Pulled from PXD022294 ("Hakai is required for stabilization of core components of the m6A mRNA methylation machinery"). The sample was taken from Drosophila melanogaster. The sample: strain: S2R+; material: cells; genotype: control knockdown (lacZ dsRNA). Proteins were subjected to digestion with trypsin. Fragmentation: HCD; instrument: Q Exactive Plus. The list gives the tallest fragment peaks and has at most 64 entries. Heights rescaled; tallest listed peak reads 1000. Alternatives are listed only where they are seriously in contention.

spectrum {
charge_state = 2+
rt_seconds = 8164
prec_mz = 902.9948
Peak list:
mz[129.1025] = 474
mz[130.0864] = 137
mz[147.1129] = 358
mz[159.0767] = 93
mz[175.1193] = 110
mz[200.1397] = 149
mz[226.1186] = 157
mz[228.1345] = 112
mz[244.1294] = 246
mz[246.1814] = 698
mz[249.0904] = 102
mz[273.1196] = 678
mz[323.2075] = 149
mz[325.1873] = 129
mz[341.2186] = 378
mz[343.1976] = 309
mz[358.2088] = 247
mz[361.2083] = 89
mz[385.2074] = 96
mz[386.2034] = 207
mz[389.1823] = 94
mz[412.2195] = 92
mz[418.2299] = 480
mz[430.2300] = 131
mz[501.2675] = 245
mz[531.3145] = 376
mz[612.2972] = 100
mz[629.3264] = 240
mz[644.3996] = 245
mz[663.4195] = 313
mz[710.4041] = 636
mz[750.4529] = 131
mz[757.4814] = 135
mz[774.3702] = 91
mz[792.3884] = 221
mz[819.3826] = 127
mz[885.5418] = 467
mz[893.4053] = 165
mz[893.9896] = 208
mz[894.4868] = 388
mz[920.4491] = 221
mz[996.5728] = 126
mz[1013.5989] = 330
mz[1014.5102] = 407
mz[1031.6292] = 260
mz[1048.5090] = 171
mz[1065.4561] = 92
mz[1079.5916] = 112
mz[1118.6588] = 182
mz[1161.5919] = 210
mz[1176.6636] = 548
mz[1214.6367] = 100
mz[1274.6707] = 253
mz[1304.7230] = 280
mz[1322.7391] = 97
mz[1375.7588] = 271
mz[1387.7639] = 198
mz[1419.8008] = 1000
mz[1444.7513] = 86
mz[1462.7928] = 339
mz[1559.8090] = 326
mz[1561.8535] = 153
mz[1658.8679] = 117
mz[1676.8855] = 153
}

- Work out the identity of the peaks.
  {"246.1814": "y2", "1176.6636": "y11", "418.2299": "y4", "129.1025": "y1-H2O", "885.5418": "y9", "894.4868": "precursor-NH3^2+", "531.3145": "y5", "147.1129": "y1", "1462.7928": "y14", "1013.5989": "y10", "1559.8090": "b15", "343.1976": "b3", "1304.7230": "y12", "1375.7588": "y13", "1274.6707": "b12", "244.1294": "b2", "644.3996": "y6", "501.2675": "b5", "629.3264": "b6", "920.4491": "b8", "792.3884": "b7", "1161.5919": "b11", "893.9896": "precursor-H2O^2+", "1387.7639": "b13", "1048.5090": "b10", "226.1186": "b2-H2O", "1561.8535": "y15", "1676.8855": "y16", "130.0864": "y1-NH3", "757.4814": "y7", "430.2300": "b4", "325.1873": "b3-H2O", "996.5728": "y10-NH3", "1658.8679": "b16", "612.2972": "b6-NH3", "385.2074": "int. LGDV", "412.2195": "b4-H2O", "361.2083": "y3"}

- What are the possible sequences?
  KDVSAQYQGALLLGDVK
Confidence in the match: almost certain, 99%
Another precursor seems to contribute: SANLPGFSPALSPPKPPK, 2+, precursor 903.00. Ions: b2 159.0767, b3 273.1196, y3 341.2186, b4 386.2034, y6 663.4195, y7 750.4529, y10 1031.6292, y11 1118.6588, y13 1322.7391, y14 1419.8008